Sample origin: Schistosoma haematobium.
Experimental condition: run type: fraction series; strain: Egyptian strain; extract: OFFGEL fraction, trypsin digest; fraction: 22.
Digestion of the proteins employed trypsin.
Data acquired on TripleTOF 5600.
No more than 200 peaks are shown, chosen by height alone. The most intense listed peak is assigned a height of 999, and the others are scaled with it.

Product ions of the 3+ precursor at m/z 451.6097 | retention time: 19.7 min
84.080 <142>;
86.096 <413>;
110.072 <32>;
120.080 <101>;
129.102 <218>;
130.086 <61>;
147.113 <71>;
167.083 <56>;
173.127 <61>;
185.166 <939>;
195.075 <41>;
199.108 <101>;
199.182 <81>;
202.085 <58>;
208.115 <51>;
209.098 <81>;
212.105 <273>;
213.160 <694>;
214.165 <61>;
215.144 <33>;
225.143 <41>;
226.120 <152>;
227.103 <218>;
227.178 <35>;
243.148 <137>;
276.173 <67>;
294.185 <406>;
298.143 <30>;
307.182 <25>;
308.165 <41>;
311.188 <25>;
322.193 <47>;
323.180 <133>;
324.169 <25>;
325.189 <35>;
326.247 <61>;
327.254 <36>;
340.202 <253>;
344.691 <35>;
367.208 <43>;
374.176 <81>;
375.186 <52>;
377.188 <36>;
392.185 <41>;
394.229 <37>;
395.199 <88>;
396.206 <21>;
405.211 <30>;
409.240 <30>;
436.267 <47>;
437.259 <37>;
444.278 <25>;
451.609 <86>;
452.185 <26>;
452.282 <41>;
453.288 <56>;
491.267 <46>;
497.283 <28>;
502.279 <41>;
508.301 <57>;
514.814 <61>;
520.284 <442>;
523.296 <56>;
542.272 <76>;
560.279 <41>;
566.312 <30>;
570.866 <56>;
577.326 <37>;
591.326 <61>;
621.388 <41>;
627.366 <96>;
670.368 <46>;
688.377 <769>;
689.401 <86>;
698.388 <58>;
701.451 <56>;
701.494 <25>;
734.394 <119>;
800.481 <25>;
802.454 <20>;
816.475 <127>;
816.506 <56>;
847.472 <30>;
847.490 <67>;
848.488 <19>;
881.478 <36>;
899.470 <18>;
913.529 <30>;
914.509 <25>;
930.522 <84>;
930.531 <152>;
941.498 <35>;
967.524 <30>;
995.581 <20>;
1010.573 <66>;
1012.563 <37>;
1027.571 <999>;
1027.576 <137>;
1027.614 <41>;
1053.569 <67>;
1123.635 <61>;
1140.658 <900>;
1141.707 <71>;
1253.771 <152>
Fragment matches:
* 147.113 = y1 +K
* 294.185 = y2 +F
* 520.284 = y4 +PE
* 591.326 = y5 +A
* 688.377 = y6 +P
* 344.691 = y6++
* 816.475 = y7 +K
* 930.522 = y8 +N
* 1027.571 = y9 +P
* 1140.658 = y10 +L
* 627.366 = y11++ +L
* 213.160 = b2 +VL
* 326.247 = b3 +L
* 129.102 = y1-H2O
* 130.086 = y1-NH3
* 276.173 = y2-H2O
* 405.211 = y3-H2O
* 502.279 = y4-H2O
* 670.368 = y6-H2O
* 1123.635 = y10-NH3
* 816.506 = b8-NH3
* 185.166 = a2
* 451.609 = parent+++
* 199.108 = PE-CO internal
* 199.182 = LL-CO internal
* 209.098 = PE-H2O internal
* 212.105 = PN internal
* 227.103 = PE internal
* 227.178 = LL internal
* 243.148 = NK internal
* 298.143 = APE internal
* 325.189 = LPN internal
* 340.202 = PNK internal
* 374.176 = PEF internal
* 395.199 = PAPE internal
* 437.259 = PNKP internal
* 453.288 = LPNK internal
* 508.301 = PNKPA internal
* 542.272 = PAPEF internal
* 84.080 = imm. K-NH3
* 86.096 = imm. L/I
* 120.080 = imm. F
* 214.165 = b2 iso1
* 396.206 = PAPE internal iso1
Proposed peptide: VLLPNKPAPEFK
Confidence: near certain
Could also be: none
Modified residues: none | Molecular formula: C65H105N15O16 | Monoisotopic mass: 1351.7864 Da | Share of listed intensity explained: 74% | Bond coverage: 10 of 11 | Protein: Thioredoxin peroxidase (PRDX1_6, A0A094ZDN2) | Protein positions: 2-13 | Neutral mass: 1351.807 Da